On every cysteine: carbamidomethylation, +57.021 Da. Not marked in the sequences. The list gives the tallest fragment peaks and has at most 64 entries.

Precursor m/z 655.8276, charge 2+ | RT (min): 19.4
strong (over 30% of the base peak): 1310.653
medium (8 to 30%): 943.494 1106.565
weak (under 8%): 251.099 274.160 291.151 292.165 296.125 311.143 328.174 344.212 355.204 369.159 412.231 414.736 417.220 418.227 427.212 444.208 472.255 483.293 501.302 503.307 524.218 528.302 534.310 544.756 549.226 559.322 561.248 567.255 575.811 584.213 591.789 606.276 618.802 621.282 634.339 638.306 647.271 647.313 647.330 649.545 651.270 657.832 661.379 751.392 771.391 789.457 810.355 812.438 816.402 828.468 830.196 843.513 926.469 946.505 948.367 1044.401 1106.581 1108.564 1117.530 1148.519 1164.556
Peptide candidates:
  GFYDNGRPLGSK (fairly confident, 90%)
Molecular formula: C58H87N17O18
Calculated monoisotopic mass: 1309.6415 Da
Error: -0.6 ppm
Matched intensity: 66%
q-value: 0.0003
Protein: Cyclic beta 1-2 glucan synthetase (BruAb1_0108, Q57FR0)
Order taken from the database: G1-F2, N5-R7, P8-S11
Peak labels: internal NGR at 328.174, y8^2 at 414.736, y9^2 at 472.255, y5-H2O at 483.293, y5 at 501.302, y11-NH3^2 at 618.802, parent-NH3^2 at 647.313, b7 at 810.355, y8 at 828.468, y9-NH3 at 926.469, y9 at 943.494, y10 at 1106.565, b11 at 1164.556, parent at 1310.653

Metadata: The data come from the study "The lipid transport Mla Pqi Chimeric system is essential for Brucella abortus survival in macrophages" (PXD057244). The sample was obtained from Brucella abortus. Sample details: material: cell lysate; extract: Strep-tag affinity pull-down of MpcA (MagStrep XT beads). Protease: trypsin. The data come from timsTOF Pro.